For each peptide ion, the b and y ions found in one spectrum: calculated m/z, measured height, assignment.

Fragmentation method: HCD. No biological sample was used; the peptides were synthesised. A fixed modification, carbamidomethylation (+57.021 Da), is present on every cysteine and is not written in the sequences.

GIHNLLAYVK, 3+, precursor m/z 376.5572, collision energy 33
147.113 ... 62 "y1"
240.644 ... 4 "y4 2+"
246.181 ... 78 "y2"
308.172 ... 32 "b3"
409.245 ... 37 "y3"
422.215 ... 78 "b4"
479.279 ... 4 "y8 2+"
480.282 ... 100 "y4"
491.279 ... 10 "b9 2+"
535.299 ... 50 "b5"
593.366 ... 11 "y5"
648.383 ... 5 "b6"

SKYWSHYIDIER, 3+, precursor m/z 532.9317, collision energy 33
175.119 ... 36 "y1"
216.134 ... 53 "b2"
304.162 ... 8 "y2"
379.198 ... 18 "b3"
395.188 ... 15 "b6 2+"
404.714 ... 1 "y6 2+"
417.246 ... 61 "y3"
473.243 ... 73 "y7 2+"
476.719 ... 6 "b7 2+"
516.759 ... 67 "y8 2+"
532.273 ... 82 "y4"
533.261 ... 67 "b8 2+"
565.277 ... 2 "b4"
590.775 ... 3 "b9 2+"
609.799 ... 46 "y9 2+"
645.357 ... 83 "y5"
652.309 ... 4 "b5"
691.330 ... 100 "y10 2+"
755.378 ... 3 "y11 2+"
789.368 ... 16 "b6"
808.420 ... 79 "y6"
945.479 ... 20 "y7"
952.431 ... 2 "b7"
1032.511 ... 44 "y8"
1180.542 ... 1 "b9"
1218.590 ... 2 "y9"

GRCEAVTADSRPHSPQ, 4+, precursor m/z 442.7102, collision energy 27
147.076 ... 16 "y1"
214.130 ... 3 "b2"
244.129 ... 61 "y2"
252.105 ... 5 "b4 2+"
283.140 ... 1 "y5 2+"
287.624 ... 21 "b5 2+"
331.161 ... 14 "y3"
332.162 ... 2 "y9 3+"
337.158 ... 7 "b6 2+"
365.844 ... 4 "y10 3+"
374.160 ... 5 "b3"
387.682 ... 4 "b7 2+"
404.707 ... 14 "y7 2+"
434.207 ... 1 "b12 3+"
462.220 ... 9 "y8 2+"
497.739 ... 23 "y9 2+"
503.203 ... 29 "b4"
548.263 ... 100 "y10 2+"
565.273 ... 7 "y5"
574.240 ... 76 "b5"
597.797 ... 22 "y11 2+"
633.315 ... 3 "y12 2+"
673.309 ... 13 "b6"
808.406 ... 4 "y7"
923.433 ... 8 "y8"
994.470 ... 3 "y9"
1095.518 ... 2 "y10"

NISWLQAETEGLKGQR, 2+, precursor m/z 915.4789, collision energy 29
175.119 ... 14 "y1"
228.134 ... 52 "b2"
315.166 ... 20 "b3"
360.199 ... 32 "y3"
488.294 ... 14 "y4"
501.246 ... 13 "b4"
601.378 ... 4 "y5"
608.818 ... 10 "y11 2+"
614.330 ... 15 "b5"
658.399 ... 28 "y6"
665.360 ... 23 "y12 2+"
742.388 ... 7 "b6"
758.399 ... 33 "y13 2+"
787.442 ... 14 "y7"
801.915 ... 79 "y14 2+"
813.425 ... 9 "b7"
858.457 ... 9 "y15 2+"
888.490 ... 39 "y8"
942.468 ... 5 "b8"
1017.532 ... 52 "y9"
1043.516 ... 2 "b9"
1088.569 ... 91 "y10"
1216.628 ... 100 "y11"
1329.712 ... 72 "y12"
1342.664 ... 4 "b12"
1515.791 ... 22 "y13"
1602.823 ... 37 "y14"
1655.839 ... 3 "b15"

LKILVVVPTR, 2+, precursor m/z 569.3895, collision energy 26
175.119 ... 4 "y1"
242.186 ... 66 "b2"
355.270 ... 33 "b3"
373.219 ... 17 "y3"
468.354 ... 14 "b4"
472.288 ... 23 "y4"
482.334 ... 8 "b9 2+"
512.847 ... 17 "y9 2+"
567.423 ... 23 "b5"
571.356 ... 56 "y5"
666.491 ... 14 "b6"
670.425 ... 63 "y6"
765.560 ... 7 "b7"
783.509 ... 73 "y7"
896.593 ... 100 "y8"

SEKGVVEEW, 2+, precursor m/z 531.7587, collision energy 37
205.097 ... 100 "y1"
217.082 ... 8 "b2"
334.140 ... 4 "y2"
345.177 ... 8 "b3"
402.198 ... 26 "b4"
501.267 ... 43 "b5"
562.251 ... 1 "y4"
600.335 ... 23 "b6"
729.378 ... 12 "b7"
846.436 ... 3 "y7"
858.420 ... 5 "b8"

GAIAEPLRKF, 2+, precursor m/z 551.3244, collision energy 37
129.066 ... 3 "b2"
166.086 ... 4 "y1"
242.150 ... 27 "b3"
294.181 ... 3 "y2"
313.187 ... 8 "b4"
330.713 ... 12 "y5 2+"
395.235 ... 1 "y6 2+"
430.753 ... 3 "y7 2+"
442.230 ... 1 "b5"
450.282 ... 4 "y3"
487.295 ... 2 "y8 2+"
563.366 ... 3 "y4"
660.419 ... 100 "y5"
789.462 ... 31 "y6"
860.499 ... 73 "y7"
936.562 ... 1 "b9"
973.583 ... 6 "y8"

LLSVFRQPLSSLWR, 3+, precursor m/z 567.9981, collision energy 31
175.119 ... 6 "y1"
227.175 ... 13 "b2"
314.207 ... 3 "b3"
361.198 ... 1 "y2"
561.314 ... 4 "y4"
571.825 ... 2 "y9 2+"
645.359 ... 21 "y10 2+"
648.346 ... 10 "y5"
694.893 ... 8 "y11 2+"
738.410 ... 100 "y12 2+"
761.430 ... 2 "y6"
794.952 ... 16 "y13 2+"
844.504 ... 1 "b7"
858.483 ... 3 "y7"
986.542 ... 2 "y8"